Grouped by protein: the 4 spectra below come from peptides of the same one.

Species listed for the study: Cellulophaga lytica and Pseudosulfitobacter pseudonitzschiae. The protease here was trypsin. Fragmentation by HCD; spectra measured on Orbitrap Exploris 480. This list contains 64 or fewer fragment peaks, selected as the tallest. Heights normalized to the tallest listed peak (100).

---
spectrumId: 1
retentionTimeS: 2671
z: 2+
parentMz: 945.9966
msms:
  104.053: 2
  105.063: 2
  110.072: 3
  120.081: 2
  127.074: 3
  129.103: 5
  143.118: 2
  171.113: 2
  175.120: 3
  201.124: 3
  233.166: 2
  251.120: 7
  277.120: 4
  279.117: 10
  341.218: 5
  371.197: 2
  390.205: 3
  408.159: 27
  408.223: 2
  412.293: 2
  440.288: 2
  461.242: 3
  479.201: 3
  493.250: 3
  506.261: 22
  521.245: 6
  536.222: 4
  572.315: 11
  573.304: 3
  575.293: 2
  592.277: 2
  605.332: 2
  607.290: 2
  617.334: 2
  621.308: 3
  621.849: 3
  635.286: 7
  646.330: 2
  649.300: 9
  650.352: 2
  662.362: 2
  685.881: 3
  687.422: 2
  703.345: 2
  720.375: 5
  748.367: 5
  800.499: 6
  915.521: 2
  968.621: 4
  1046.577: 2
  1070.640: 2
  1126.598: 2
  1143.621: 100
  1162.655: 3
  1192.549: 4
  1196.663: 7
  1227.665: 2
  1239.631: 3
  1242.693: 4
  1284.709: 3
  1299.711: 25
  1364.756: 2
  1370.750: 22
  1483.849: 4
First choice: MFEIAGVPMDIAKEALR (0.99)
Fragment annotation: 104.053 is imm M, 120.081 is imm F, 175.120 is y1, 251.120 is a2, 277.120 is int. FE, 279.117 is b2, 341.218 is int. IAGV, 390.205 is int. FEI, 408.159 is b3, 461.242 is int. FEIA, 493.250 is a4, 521.245 is b4, 572.315 is y10 2+, 592.277 is b5, 621.308 is a6, 621.849 is y11 2+, 649.300 is b6, 650.352 is y12 2+, 685.881 is y13 2+, 687.422 is y6, 720.375 is a7, 748.367 is b7, 800.499 is y7, 915.521 is y8, 1046.577 is y9, 1126.598 is y10-NH3, 1143.621 is y10, 1242.693 is y11, 1299.711 is y12, 1370.750 is y13, 1483.849 is y14

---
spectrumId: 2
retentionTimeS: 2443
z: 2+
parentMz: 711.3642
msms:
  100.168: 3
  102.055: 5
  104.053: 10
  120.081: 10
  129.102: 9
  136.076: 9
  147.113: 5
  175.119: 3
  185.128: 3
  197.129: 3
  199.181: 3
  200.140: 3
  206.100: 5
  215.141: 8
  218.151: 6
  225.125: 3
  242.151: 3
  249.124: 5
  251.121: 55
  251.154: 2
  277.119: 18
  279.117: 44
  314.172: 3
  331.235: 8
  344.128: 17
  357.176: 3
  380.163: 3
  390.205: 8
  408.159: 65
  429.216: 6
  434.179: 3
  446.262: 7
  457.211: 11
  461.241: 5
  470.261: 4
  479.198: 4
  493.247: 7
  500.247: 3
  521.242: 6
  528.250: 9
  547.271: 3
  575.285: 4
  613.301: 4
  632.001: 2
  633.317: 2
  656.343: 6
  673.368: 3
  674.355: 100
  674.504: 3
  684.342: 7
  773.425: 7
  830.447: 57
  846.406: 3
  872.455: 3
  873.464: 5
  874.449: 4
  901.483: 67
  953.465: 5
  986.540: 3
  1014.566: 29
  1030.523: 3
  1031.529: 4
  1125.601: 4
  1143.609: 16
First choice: MFEIAGVPMDIAK (0.99)
Fragment annotation: 102.055 is imm E, 104.053 is imm M, 120.081 is imm F, 129.102 is y1-H2O, 147.113 is y1, 185.128 is int. IA, 197.129 is int. VP, 200.140 is y2-H2O, 218.151 is y2, 242.151 is int. IAG, 249.124 is int. FE-CO, 251.121 is a2, 277.119 is int. FE, 279.117 is b2, 314.172 is int. EIA, 331.235 is y3, 344.128 is int. PMD, 380.163 is a3, 390.205 is int. FEI, 408.159 is b3, 446.262 is y4, 457.211 is int. PMDI, 461.241 is int. FEIA, 493.247 is a4, 521.242 is b4, 528.250 is int. PMDIA, 656.343 is y6-H2O, 674.355 is y6, 773.425 is y7, 830.447 is y8, 901.483 is y9, 1014.566 is y10, 1125.601 is y11-H2O, 1143.609 is y11

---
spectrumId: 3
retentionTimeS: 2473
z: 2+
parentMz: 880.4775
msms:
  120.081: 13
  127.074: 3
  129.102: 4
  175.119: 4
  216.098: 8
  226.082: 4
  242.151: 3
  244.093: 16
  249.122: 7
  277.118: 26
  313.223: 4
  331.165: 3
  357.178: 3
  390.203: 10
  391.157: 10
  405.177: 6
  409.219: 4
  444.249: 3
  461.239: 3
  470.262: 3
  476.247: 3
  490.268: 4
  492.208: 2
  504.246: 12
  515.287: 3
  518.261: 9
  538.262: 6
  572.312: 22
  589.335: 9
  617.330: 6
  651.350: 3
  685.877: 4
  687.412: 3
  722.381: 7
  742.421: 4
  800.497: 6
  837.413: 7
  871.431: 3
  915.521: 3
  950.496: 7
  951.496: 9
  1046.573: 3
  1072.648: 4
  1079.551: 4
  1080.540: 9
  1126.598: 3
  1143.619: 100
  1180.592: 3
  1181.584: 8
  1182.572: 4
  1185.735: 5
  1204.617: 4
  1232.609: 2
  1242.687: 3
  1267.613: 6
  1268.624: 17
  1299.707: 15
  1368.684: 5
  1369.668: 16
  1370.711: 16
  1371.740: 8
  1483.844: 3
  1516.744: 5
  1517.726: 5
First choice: FEIAGVPMDIAKEALR (0.99)
Fragment annotation: 120.081 is imm F, 175.119 is y1, 242.151 is int. IAG, 249.122 is a2, 277.118 is b2, 313.223 is int. IAK, 390.203 is b3, 461.239 is b4, 490.268 is a5, 518.261 is b5, 572.312 is y10 2+, 589.335 is a6, 617.330 is b6, 685.877 is y13 2+, 687.412 is y6, 742.421 is y14 2+, 800.497 is y7, 915.521 is y8, 1046.573 is y9, 1126.598 is y10-NH3, 1143.619 is y10, 1242.687 is y11, 1299.707 is y12

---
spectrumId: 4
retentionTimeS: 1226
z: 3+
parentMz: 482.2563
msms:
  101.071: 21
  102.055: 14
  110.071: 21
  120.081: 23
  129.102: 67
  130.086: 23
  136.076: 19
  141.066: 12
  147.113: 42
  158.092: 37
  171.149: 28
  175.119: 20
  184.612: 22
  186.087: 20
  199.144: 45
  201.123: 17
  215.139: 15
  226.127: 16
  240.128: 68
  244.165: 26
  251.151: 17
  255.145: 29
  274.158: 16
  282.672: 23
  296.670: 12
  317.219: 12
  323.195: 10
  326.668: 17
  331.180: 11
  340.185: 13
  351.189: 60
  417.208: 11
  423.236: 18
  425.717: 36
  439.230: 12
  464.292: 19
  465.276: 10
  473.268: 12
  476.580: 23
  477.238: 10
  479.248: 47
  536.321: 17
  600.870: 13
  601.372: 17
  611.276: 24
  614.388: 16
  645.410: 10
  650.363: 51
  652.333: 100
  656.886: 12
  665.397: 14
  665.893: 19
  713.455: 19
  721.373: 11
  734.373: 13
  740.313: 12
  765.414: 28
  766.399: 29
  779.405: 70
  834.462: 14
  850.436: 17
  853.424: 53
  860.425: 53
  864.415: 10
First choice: RGHQLSNGMFGIK (0.99)
Fragment annotation: 101.071 is imm Q, 110.071 is imm H, 120.081 is imm F, 129.102 is y1-H2O, 130.086 is y1-NH3, 147.113 is y1, 240.128 is b4 2+, 296.670 is b5 2+, 317.219 is y3, 323.195 is a3, 331.180 is b6-H2O 2+, 340.185 is b6 2+, 351.189 is b3, 417.208 is b8-NH3 2+, 425.717 is b8 2+, 464.292 is y4, 476.580 is p-NH3 3+, 479.248 is b4, 766.399 is y7, 850.436 is b8, 853.424 is y8

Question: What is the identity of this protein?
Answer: Large ribosomal subunit protein uL16 (rplP, F0REZ9, Cellulophaga lytica).

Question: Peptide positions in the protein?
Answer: RGHQLSNGMFGIK (23-35), MFEIAGVPMDIAK (103-115), MFEIAGVPMDIAKEALR (103-119), FEIAGVPMDIAKEALR (104-119).

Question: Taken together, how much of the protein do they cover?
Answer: 30 of 139 amino acid residues (22%).